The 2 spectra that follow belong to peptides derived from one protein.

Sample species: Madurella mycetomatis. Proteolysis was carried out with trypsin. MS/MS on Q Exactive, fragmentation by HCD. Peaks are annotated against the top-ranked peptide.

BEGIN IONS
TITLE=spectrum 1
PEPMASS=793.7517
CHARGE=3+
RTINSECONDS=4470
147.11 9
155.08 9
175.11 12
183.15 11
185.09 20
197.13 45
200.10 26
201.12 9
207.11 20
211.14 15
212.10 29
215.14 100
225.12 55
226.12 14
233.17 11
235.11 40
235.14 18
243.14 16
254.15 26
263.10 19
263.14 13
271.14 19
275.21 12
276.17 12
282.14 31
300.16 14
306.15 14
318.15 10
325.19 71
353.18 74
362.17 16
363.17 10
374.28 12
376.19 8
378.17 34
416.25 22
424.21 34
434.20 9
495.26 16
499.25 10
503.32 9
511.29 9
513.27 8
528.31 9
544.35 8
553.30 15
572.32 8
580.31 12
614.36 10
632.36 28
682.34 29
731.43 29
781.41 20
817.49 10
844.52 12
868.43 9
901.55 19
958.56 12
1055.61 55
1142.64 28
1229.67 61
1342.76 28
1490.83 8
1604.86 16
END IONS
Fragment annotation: y_1 +K 147.11, y_2 +K 275.21, y_3 +V 374.28, y_4 +E 503.32, y_5 +E 632.36, y_6 +V 731.43, y_7 +L 844.52, y_8 +N 958.56, y_9 +P 1055.61, y_9^2 528.31, y_10 +S 1142.64, y_11 +S 1229.67, y_12 +L 1342.76, y_14 +DF 1604.86, b_2 +EL 243.14, b_3 +G 300.16, b_6 +AAA 513.27, y_5-H2O 614.36, b_2-H2O 225.12, b_3-H2O 282.14, b_4-H2O 353.18, b_6-H2O 495.26, a_2 215.14, int(SP) 185.09, int(GAA) 200.10, int(LS) 201.12, int(AY-CO) 207.11, int(PN) 212.10, int(AY) 235.11, int(YV-CO) 235.14, int(DF) 263.10, int(YV) 263.14, int(GAAA) 271.14, int(AAY) 306.15, int(PNL) 325.19, int(VDF) 362.17, int(DFL) 376.19, int(YVD) 378.17, int(PNLVE) 553.30, int(PNLVEE) 682.34
Peptide candidates: {"ELGAAAYVDFLSSPNLVEEVKK": "99%"}

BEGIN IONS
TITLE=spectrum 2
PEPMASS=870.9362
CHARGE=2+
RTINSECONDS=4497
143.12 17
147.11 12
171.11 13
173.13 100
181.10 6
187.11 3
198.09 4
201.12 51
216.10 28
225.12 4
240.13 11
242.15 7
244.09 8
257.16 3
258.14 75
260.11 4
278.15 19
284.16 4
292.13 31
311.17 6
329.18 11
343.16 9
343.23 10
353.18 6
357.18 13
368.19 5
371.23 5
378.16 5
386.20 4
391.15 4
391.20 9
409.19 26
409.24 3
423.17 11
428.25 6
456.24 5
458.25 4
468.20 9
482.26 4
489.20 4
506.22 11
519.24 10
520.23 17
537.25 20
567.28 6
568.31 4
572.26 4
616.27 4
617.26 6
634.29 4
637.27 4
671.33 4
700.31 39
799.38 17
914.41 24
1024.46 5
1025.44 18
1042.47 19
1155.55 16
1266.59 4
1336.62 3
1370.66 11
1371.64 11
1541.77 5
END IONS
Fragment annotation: y_1 +K 147.11, y_2 +M 278.15, y_3 +M 409.19, y_4 +Q 537.25, y_5 +Y 700.31, y_6 +V 799.38, y_7 +D 914.41, y_8 +Q 1042.47, y_9 +L 1155.55, b_2 +TV 201.12, b_3 +G 258.14, b_4 +L 371.23, y_4-H2O 519.24, y_4-NH3 520.23, y_8-H2O 1024.46, y_8-NH3 1025.44, y_10-NH3 1266.59, b_3-H2O 240.13, b_6-H2O 568.31, a_2 173.13, a_4 343.23, int(GL-CO) 143.12, int(GL) 171.11, int(SQ-H2O) 198.09, int(SQ) 216.10, int(QL) 242.15, int(QD) 244.09, int(QM) 260.11, int(YQ) 292.13, int(LSQ-H2O) 311.17, int(LSQ) 329.18, int(QDV) 343.16, int(LQD) 357.18, int(DVY) 378.16, int(GLSQ) 386.20, int(VYQ) 391.20, int(YQM) 423.17, int(LQDV) 456.24, int(QDVY) 506.22
Peptide candidates: {"TVGLSQLQDVYQMMK": "99%"}

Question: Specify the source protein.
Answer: alcohol dehydrogenase (MMYC01_200737, A0A175WGF1).

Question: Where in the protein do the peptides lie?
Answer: ELGAAAYVDFLSSPNLVEEVKK (216-237), TVGLSQLQDVYQMMK (325-339).

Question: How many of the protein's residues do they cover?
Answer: Sequence coverage: 37/353 residues, 10%.